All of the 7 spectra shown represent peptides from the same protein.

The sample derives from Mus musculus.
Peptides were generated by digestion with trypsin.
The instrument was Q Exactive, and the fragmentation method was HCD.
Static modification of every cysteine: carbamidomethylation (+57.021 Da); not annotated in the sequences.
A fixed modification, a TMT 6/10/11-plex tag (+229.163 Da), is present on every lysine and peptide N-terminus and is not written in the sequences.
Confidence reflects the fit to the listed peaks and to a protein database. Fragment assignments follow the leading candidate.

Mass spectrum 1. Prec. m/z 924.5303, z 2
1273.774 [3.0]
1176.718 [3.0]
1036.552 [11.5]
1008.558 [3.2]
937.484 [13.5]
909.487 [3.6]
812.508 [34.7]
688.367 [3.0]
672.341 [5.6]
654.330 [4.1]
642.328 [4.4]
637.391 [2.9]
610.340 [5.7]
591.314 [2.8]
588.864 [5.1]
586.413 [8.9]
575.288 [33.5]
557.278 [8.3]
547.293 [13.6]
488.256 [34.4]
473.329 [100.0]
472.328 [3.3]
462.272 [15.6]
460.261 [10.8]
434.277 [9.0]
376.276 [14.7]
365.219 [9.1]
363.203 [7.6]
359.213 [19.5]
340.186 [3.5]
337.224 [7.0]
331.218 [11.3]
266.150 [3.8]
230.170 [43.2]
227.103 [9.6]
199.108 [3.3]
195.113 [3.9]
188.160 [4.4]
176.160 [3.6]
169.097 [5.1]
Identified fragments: 169.097 -> int. PA | 195.113 -> int. PP | 199.108 -> int. PE-CO | 227.103 -> int. PE | 230.170 -> cleaved tag | 266.150 -> int. PPA | 331.218 -> a1 | 340.186 -> int. PEI | 359.213 -> b1 | 363.203 -> int. PPPA | 365.219 -> int. PPAV | 376.276 -> y1 | 460.261 -> a2 | 462.272 -> int. PPPAV | 473.329 -> y2 | 488.256 -> b2 | 547.293 -> a3 | 557.278 -> b3-H2O | 575.288 -> b3 | 586.413 -> y3 | 588.864 -> y9(2+) | 591.314 -> int. PPAVPE | 637.391 -> y10(2+) | 654.330 -> b4-H2O | 672.341 -> b4 | 812.508 -> y5 | 909.487 -> a7 | 937.484 -> b7 | 1008.558 -> a8 | 1036.552 -> b8 | 1176.718 -> y9 | 1273.774 -> y10
First choice: EESPPPAVPEIPK [confident, 99%]

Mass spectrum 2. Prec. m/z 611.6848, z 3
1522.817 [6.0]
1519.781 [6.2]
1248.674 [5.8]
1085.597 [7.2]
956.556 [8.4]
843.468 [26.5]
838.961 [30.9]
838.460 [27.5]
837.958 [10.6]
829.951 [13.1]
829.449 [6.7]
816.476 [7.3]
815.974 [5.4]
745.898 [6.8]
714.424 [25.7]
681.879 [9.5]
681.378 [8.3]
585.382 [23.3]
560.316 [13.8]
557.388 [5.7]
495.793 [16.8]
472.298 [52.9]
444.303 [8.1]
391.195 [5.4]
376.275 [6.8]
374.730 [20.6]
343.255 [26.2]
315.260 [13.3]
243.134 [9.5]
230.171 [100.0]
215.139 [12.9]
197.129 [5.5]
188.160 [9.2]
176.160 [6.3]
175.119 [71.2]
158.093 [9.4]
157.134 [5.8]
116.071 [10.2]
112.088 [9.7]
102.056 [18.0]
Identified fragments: 102.056 -> E immonium | 112.088 -> R-NH3 immonium | 158.093 -> y1-NH3 | 175.119 -> y1 | 215.139 -> int. EI-CO | 230.171 -> cleaved tag | 243.134 -> int. EI | 315.260 -> a1 | 343.255 -> b1 | 374.730 -> y4(2+) | 391.195 -> y3 | 444.303 -> a2 | 472.298 -> b2 | 495.793 -> y6(2+) | 557.388 -> a3 | 560.316 -> y7(2+) | 585.382 -> b3 | 681.378 -> y9(2+) | 681.879 -> y9(2+) M+1 | 714.424 -> b4 | 745.898 -> y10(2+) | 843.468 -> b5 | 956.556 -> b6 | 1085.597 -> b7 | 1248.674 -> y8
First choice: LEIEELEKSER [confident, 99%]

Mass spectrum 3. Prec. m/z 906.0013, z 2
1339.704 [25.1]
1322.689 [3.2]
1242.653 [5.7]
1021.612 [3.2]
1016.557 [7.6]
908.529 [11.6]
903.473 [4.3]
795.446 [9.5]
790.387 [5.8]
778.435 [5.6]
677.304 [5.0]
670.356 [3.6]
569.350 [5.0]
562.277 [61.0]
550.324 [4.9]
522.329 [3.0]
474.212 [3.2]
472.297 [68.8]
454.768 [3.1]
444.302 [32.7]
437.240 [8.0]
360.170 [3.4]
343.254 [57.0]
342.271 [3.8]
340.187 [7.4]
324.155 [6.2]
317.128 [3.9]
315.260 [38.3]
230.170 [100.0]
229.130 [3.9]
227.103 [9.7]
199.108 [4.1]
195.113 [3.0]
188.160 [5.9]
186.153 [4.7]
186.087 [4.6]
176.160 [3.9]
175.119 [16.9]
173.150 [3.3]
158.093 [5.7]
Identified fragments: 158.093 -> y1-NH3 | 175.119 -> y1 | 186.087 -> int. AN | 195.113 -> int. PP | 199.108 -> int. EP-CO | 227.103 -> int. EP | 229.130 -> y2-NH3 | 230.170 -> cleaved tag | 315.260 -> a1 | 317.128 -> int. ANM | 324.155 -> int. EPP | 340.187 -> int. PEL | 343.254 -> b1 | 360.170 -> y3-NH3 | 437.240 -> int. PPEL | 444.302 -> a2 | 472.297 -> b2 | 474.212 -> y4-NH3 | 550.324 -> int. PPELI | 562.277 -> y5 | 569.350 -> b3 | 670.356 -> y12(2+) | 677.304 -> y6 | 790.387 -> y7 | 795.446 -> b5 | 903.473 -> y8 | 908.529 -> b6 | 1016.557 -> y9 | 1021.612 -> b7 | 1242.653 -> y11 | 1322.689 -> y12-NH3 | 1339.704 -> y12
First choice: LEPPELILDANMAR [confident, 99%]

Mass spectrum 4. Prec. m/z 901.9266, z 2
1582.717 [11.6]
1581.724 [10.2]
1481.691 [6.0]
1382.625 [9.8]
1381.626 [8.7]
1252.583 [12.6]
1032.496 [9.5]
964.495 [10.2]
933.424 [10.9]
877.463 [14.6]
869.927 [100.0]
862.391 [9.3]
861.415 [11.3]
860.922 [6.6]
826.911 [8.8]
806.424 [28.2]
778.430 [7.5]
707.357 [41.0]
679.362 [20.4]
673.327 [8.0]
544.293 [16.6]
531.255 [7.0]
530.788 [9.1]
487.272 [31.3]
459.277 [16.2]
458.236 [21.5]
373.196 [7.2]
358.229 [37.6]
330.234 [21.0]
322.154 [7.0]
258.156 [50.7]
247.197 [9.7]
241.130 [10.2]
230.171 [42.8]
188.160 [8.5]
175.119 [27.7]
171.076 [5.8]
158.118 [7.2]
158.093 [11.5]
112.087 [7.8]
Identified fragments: 112.087 -> R-NH3 immonium | 158.093 -> y1-NH3 | 175.119 -> y1 | 230.171 -> cleaved tag | 258.156 -> y2-CH4SO | 322.154 -> y2 | 330.234 -> a1 | 358.229 -> b1 | 458.236 -> y4-CH4SO | 459.277 -> a2 | 487.272 -> b2 | 544.293 -> b3 | 679.362 -> a4 | 707.357 -> b4 | 778.430 -> a5 | 806.424 -> b5 | 862.391 -> y8-CH4SO | 869.927 -> prec-CH4SO(2+) | 877.463 -> b6 | 933.424 -> y9-CH4SO | 964.495 -> b7 | 1032.496 -> y10-CH4SO | 1252.583 -> y12-CH4SO | 1381.626 -> y13-CH4SO | 1382.625 -> y13-CH4SO M+1 | 1481.691 -> b12
First choice: QEGYVASSTEAEM[Oxidation]R [confident, 99%]

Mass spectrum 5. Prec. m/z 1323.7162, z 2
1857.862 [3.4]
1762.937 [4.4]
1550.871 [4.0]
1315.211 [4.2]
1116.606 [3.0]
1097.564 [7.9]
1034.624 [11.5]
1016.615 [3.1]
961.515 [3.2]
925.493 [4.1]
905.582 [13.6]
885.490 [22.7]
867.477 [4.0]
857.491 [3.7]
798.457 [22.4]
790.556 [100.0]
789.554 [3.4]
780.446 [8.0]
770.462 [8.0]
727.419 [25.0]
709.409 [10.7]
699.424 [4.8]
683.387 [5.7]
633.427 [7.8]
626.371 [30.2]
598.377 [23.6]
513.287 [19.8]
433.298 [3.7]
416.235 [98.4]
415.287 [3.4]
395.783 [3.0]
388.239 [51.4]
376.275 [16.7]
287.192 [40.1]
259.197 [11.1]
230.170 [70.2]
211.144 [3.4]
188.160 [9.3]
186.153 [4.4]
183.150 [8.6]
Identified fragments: 183.150 -> int. PL-CO | 211.144 -> int. PL | 230.170 -> cleaved tag | 259.197 -> a1 | 287.192 -> b1 | 376.275 -> y1 | 388.239 -> a2 | 415.287 -> int. GK | 416.235 -> b2 | 513.287 -> b3 | 598.377 -> a4 | 626.371 -> b4 | 699.424 -> a5 | 709.409 -> b5-H2O | 727.419 -> b5 | 770.462 -> a6 | 780.446 -> b6-H2O | 790.556 -> y3 | 798.457 -> b6 | 857.491 -> a7 | 867.477 -> b7-H2O | 885.490 -> b7 | 905.582 -> y4 | 1016.615 -> y5-H2O | 1034.624 -> y5 | 1097.564 -> b9 | 1315.211 -> prec-NH3(2+)
First choice: GEPLTASPDCEIIEDGKK [confident, 98%]

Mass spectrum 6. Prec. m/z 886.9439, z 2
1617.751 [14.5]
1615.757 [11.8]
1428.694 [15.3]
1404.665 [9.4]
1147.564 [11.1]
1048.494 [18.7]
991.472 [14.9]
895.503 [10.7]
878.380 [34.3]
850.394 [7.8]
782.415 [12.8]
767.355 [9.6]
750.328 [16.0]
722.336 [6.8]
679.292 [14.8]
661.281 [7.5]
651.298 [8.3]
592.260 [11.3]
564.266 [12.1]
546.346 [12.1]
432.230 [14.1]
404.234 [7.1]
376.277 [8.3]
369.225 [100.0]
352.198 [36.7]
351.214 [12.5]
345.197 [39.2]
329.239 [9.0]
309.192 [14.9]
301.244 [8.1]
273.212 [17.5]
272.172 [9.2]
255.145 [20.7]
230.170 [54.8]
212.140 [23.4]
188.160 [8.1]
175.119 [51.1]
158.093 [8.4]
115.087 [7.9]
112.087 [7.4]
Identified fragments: 112.087 -> R-NH3 immonium | 158.093 -> y1-NH3 | 175.119 -> y1 | 230.170 -> cleaved tag | 255.145 -> y2-NH3 | 272.172 -> y2 | 345.197 -> b1 | 351.214 -> y3-H2O | 352.198 -> y3-NH3 | 369.225 -> y3 | 404.234 -> a2 | 432.230 -> b2 | 564.266 -> a3 | 592.260 -> b3 | 651.298 -> a4 | 661.281 -> b4-H2O | 679.292 -> b4 | 722.336 -> a5 | 750.328 -> b5 | 782.415 -> y7 | 850.394 -> a6 | 878.380 -> b6 | 895.503 -> y8 | 991.472 -> b7 | 1048.494 -> b8 | 1147.564 -> b9 | 1404.665 -> b11 | 1428.694 -> y13
First choice: DSCSAQLGVQEPPR [confident, 99%]

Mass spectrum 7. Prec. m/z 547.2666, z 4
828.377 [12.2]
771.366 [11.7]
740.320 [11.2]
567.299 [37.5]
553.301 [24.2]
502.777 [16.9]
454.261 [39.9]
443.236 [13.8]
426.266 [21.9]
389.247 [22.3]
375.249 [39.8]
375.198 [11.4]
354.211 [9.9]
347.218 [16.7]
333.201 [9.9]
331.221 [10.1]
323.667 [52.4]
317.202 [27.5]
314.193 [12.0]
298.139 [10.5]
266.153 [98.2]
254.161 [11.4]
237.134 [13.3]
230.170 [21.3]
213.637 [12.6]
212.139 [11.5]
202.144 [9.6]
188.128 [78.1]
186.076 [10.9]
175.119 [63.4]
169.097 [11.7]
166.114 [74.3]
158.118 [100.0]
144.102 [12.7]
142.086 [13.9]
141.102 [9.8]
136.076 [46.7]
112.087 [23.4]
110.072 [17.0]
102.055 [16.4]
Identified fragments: 102.055 -> E immonium | 110.072 -> H immonium | 112.087 -> R-NH3 immonium | 136.076 -> Y immonium | 141.102 -> int. PA-CO | 166.114 -> y2(2+) | 169.097 -> int. PA | 175.119 -> y1 | 230.170 -> cleaved tag | 254.161 -> int. PR | 266.153 -> y4(2+) | 298.139 -> int. PAE | 314.193 -> y2-NH3 | 317.202 -> b1 | 323.667 -> y5(2+) | 331.221 -> y2 | 354.211 -> b4(2+) | 426.266 -> a2 | 443.236 -> y3-NH3 | 454.261 -> b2 | 502.777 -> b7(2+) | 567.299 -> b8(2+) | 740.320 -> y12(2+) | 828.377 -> b12(2+)
First choice: SHPRPAEEYEDDAERR [confident, 99%]

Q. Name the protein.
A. Titin (Ttn, A2ASS6).